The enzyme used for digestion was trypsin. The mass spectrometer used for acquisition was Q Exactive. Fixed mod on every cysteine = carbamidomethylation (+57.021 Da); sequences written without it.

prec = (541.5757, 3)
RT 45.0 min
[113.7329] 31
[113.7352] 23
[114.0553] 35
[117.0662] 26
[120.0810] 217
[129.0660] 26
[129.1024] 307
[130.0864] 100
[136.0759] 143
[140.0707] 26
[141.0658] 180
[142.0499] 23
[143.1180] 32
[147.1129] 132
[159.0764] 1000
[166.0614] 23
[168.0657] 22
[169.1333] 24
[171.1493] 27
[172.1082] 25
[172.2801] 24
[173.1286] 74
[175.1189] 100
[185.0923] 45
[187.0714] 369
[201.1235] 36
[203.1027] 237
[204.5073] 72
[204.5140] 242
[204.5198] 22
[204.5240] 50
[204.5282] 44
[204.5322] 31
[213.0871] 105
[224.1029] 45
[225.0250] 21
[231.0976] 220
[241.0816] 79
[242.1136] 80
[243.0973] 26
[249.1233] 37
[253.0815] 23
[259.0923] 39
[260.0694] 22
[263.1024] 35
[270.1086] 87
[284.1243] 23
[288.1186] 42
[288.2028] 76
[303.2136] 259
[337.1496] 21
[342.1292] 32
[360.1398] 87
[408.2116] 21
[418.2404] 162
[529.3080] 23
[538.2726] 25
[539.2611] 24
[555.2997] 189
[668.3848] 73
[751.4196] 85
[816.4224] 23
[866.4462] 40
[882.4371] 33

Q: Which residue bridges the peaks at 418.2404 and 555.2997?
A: gap=137.0593; residue=histidine (H); residue mass=137.0589

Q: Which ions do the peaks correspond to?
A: y1 at 147.1129; y2 at 303.2136; y3 at 418.2404; y4 at 555.2997; y5 at 668.3848; y6^2+ at 408.2116; y8^2+ at 539.2611; b2 at 187.0714; b3 at 288.1186; y1-H2O at 129.1024; y1-NH3 at 130.0864; y4-NH3 at 538.2726; y6-CH4SO at 751.4196; y7-CH4SO at 866.4462; b3-H2O at 270.1086; a2 at 159.0764; int(TE-CO) at 203.1027; int(TE-H2O) at 213.0871; int(TE) at 231.0976; int(EE-H2O) at 241.0816; int(EE) at 259.0923; int(FD) at 263.1024; int(TEE-H2O) at 342.1292; int(TEE) at 360.1398; immonium F at 120.0810

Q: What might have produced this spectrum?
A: DATEEFDM(ox)LHDRK
Confidence in the match: secure, 99%
Lower-ranked matches: none found

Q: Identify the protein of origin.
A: Poly [ADP-ribose] polymerase (CUL1, A0A1Q9CTL2, Symbiodinium microadriaticum), residues 2433 to 2445 (not unique: other genes encoding it, 1).

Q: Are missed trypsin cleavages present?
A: The peptide has 1, after R12.